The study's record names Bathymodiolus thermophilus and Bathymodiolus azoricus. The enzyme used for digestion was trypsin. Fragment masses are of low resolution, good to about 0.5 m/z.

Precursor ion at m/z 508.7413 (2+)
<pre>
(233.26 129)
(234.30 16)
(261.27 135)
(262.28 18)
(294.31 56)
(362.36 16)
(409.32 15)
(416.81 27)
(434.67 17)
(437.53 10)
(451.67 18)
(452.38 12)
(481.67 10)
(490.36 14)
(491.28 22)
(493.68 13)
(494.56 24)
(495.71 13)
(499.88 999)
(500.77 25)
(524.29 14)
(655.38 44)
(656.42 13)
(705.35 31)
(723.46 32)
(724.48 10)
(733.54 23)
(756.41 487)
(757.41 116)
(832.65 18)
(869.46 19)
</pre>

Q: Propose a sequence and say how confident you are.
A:
  FLTMDDFK, probability 0.99

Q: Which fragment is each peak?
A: y(2) (294.31), y(3) (409.32), y(5) (655.38), y(6) (756.41), b(2) (261.27), b(6) (723.46), b(6)-18 (705.35), a(2) (233.26), p-18^2 (499.88), y(5) isotope (656.42), b(6) isotope (724.48), y(6) isotope (757.41)

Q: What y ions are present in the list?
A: y2, y3, y5 and y6.

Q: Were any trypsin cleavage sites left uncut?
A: No missed sites.